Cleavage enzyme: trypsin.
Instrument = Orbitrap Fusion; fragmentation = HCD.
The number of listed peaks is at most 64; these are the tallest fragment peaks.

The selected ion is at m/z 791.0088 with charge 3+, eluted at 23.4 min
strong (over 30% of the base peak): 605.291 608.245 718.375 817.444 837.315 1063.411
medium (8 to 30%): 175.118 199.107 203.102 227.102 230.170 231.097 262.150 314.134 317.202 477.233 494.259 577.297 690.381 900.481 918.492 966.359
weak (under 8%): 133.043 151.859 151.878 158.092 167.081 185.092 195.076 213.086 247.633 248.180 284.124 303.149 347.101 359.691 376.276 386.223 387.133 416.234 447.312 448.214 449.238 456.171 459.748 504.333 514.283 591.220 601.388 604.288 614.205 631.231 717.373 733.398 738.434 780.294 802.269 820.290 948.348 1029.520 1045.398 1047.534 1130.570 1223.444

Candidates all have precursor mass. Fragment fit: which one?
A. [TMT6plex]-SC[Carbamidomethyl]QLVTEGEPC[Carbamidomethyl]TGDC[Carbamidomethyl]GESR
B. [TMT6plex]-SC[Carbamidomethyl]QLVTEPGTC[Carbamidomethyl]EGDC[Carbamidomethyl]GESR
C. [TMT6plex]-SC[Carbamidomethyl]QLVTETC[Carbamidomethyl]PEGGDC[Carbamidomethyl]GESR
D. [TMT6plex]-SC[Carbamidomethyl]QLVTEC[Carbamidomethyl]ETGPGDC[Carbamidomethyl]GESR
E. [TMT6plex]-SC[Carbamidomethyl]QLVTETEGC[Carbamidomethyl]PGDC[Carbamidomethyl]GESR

C, sequence [TMT6plex]-SC[Carbamidomethyl]QLVTETC[Carbamidomethyl]PEGGDC[Carbamidomethyl]GESR. b and y ions matched in the spectrum: 12 for A, 12 for B, 16 for C, 12 for D and 13 for E.

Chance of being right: 0.99
Peak assignments: 133.043 -> imm. C(cam); 158.092 -> y(1)-NH3; 175.118 -> y(1); 199.107 -> internal PE-CO; 203.102 -> internal TE-CO; 213.086 -> internal TE-H2O; 227.102 -> internal PE; 230.170 -> tag ion; 231.097 -> internal TE; 262.150 -> y(2); 284.124 -> internal PEG; 317.202 -> b(1); 347.101 -> internal C[Carbamidomethyl]GE; 387.133 -> internal C[Carbamidomethyl]PE; 448.214 -> y(4); 449.238 -> a(2); 456.171 -> internal PEGGD; 477.233 -> b(2); 577.297 -> a(3); 591.220 -> y(5)-NH3; 605.291 -> b(3); 608.245 -> y(5); 690.381 -> a(4); 718.375 -> b(4); 780.294 -> y(7); 817.444 -> b(5); 820.290 -> y(8)-NH3; 837.315 -> y(8); 900.481 -> b(6)-H2O; 918.492 -> b(6); 948.348 -> y(9)-H2O; 966.359 -> y(9); 1029.520 -> b(7)-H2O; 1045.398 -> y(10)-H2O; 1047.534 -> b(7); 1063.411 -> y(10); 1130.570 -> b(8)-H2O; 1223.444 -> y(11)